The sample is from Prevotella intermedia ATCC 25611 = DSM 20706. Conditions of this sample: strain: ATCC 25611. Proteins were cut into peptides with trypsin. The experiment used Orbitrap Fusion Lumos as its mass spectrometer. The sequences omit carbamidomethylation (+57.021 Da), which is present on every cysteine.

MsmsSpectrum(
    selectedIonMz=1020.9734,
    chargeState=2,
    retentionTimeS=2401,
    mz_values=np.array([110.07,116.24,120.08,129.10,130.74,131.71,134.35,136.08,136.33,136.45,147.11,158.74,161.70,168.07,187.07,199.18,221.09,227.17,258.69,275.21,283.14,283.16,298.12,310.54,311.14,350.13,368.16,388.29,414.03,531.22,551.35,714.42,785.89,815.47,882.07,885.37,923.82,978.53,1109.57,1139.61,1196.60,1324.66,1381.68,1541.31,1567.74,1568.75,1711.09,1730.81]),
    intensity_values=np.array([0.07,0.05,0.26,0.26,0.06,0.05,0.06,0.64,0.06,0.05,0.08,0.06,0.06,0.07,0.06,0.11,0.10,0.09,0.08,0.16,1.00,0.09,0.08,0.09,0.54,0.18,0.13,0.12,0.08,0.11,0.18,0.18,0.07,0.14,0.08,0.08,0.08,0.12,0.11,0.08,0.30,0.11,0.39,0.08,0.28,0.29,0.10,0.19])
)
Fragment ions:
mz,ion
147.11,y1 +K
275.21,y2 +K
388.29,y3 +L
551.35,y4 +Y
714.42,y5 +Y
815.47,y6 +T
978.53,y7 +Y
1109.57,y8 +M
1196.60,y9 +S
1324.66,y10 +Q
1381.68,y11 +G
1567.74,y13 +GE
1730.81,y14 +Y
311.14,b2 +YF
531.22,b4 +YG
129.10,y1-H2O
283.14,a2
187.07,internal-GE
221.09,internal-YG
350.13,internal-YGE
368.16,internal-FYG
120.08,immonium F
136.08,immonium Y
1568.75,y13 isotope
Rank 1: YFYGEGQSMYTYYLKK
Match confidence: confident, 99%
Could also be: nothing close
Modifications: none
Theoretical neutral mass: 2039.9339 Da
Explained intensity: 77%
Residues the ladder does not order: Y1-F2